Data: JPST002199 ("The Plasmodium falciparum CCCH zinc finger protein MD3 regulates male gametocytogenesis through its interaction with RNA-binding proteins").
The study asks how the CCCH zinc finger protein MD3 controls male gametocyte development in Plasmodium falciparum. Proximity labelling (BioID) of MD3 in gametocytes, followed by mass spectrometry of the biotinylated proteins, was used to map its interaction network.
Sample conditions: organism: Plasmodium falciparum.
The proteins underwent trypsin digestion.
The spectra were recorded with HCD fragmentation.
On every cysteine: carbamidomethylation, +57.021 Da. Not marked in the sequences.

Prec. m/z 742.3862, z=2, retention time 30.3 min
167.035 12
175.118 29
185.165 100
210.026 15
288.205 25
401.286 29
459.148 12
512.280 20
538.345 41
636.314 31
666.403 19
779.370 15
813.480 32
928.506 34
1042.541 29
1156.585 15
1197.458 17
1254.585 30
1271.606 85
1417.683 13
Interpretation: VIDNNDFQHILR [99%]
Modifications: none; Precursor error: -0.1 ppm; Cleavages seen: 9 of 11; Measured neutral mass: 1482.758 Da; Stretches of unproven order: V1-I2, D6-F7
What each peak is:
y1: 175.118
y2: 288.205
y3: 401.286
y4: 538.345
y5: 666.403
y7: 928.506
y8: 1042.541
y9: 1156.585
y10: 1271.606
y10 2+: 636.314
y10-NH3: 1254.585
a2: 185.165
int DNND: 459.148